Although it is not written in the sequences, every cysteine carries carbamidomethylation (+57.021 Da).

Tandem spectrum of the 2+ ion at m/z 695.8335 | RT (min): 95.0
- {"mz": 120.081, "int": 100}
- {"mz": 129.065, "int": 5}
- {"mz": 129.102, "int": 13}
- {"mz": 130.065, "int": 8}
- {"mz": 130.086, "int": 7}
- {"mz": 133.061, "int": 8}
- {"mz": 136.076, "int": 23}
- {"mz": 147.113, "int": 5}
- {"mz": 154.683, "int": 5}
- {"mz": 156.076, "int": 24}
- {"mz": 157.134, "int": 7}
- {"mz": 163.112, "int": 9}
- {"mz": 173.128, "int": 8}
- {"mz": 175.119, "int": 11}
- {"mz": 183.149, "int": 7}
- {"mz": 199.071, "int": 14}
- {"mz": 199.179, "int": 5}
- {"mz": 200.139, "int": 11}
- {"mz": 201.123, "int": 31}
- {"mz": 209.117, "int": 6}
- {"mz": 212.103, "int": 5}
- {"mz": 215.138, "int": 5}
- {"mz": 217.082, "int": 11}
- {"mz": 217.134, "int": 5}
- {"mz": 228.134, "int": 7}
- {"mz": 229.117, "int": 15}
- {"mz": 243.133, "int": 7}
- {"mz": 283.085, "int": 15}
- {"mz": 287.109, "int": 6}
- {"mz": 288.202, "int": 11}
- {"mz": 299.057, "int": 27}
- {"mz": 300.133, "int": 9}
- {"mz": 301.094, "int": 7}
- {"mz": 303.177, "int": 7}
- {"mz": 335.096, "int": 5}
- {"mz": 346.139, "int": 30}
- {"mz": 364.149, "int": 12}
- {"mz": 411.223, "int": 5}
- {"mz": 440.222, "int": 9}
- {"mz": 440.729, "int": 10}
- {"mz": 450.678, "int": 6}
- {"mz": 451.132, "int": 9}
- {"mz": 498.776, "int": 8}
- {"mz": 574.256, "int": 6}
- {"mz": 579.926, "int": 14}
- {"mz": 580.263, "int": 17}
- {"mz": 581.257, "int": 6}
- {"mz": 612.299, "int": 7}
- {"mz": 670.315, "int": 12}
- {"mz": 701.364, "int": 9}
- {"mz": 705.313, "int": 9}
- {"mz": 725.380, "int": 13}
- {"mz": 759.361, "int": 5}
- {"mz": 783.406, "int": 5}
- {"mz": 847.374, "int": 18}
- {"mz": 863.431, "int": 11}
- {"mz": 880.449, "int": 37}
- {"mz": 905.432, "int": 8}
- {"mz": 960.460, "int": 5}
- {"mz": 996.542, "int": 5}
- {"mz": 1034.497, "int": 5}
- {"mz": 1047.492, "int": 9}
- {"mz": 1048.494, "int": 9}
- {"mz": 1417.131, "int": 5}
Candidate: ESFFPLTEGNLH 0.99
Modified residues: none
Theoretical neutral mass: 1389.6565 Da
Backbone bonds with an ion: 6 of 11
Protein's organism: Homo sapiens
Observed mass: 1389.652 Da
Termini: one end was not made by the enzyme
Ions assigned:
120.081,immonium F
880.449,y8
346.139,b3-H2O
156.076,y1
199.071,b2-H2O
670.315,y6
364.149,b3
217.082,b2
863.431,y8-NH3
440.729,y8++
440.222,y4
612.299,int PLTEGN

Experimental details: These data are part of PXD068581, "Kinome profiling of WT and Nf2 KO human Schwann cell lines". Biological source: Homo sapiens. Conditions of this sample: strain: hTERT ipn02.3 2lambda Schwann cell line; material: cultured Schwann cells; genotype: NF2 knockout; clone: NF2 knockout clone 3; medium: DMEM with 10% fetal bovine serum; extract: multiplexed kinase inhibitor bead (MIB) enrichment. Proteins were cut into peptides with trypsin. Spectra were recorded on Q Exactive HF using HCD fragmentation.